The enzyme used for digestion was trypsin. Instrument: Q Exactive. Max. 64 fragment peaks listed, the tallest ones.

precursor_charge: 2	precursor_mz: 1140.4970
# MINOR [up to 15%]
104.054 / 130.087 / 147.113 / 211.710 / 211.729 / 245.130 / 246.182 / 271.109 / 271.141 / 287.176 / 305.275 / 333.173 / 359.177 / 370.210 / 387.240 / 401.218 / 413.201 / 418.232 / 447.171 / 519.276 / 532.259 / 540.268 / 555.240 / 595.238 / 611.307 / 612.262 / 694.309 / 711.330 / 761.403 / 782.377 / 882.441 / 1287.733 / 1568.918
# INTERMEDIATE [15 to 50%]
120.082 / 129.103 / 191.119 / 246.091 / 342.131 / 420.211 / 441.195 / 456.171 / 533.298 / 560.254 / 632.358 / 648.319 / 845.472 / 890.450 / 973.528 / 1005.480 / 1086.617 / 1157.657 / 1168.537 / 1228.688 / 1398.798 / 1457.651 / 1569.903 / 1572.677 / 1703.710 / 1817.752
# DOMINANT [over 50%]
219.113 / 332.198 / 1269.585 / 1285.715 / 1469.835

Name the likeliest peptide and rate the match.
FALMNMDGMTYDELDLSGEK
Confidence: 99%

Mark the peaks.
104.054: imm M, 120.082: imm F, 129.103: y1-H2O, 130.087: y1-NH3, 147.113: y1, 191.119: a2, 219.113: b2, 245.130: int. LM, 246.091: int. MN, 332.198: b3, 333.173: y3, 359.177: int. LMN, 420.211: y4, 533.298: y5, 560.254: b5-NH3, 648.319: y6, 761.403: y7, 890.450: y8, 1005.480: y9, 1168.537: y10, 1269.585: y11, 1457.651: y13, 1572.677: y14, 1703.710: y15, 1817.752: y16

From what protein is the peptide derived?
Valine--tRNA ligase (valS, Q05873), residues 585 to 604.

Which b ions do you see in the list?
b2 and b3.

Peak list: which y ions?
y1, y3, y4, y5, y6, y7, y8, y9, y10, y11, y13, y14, y15 and y16.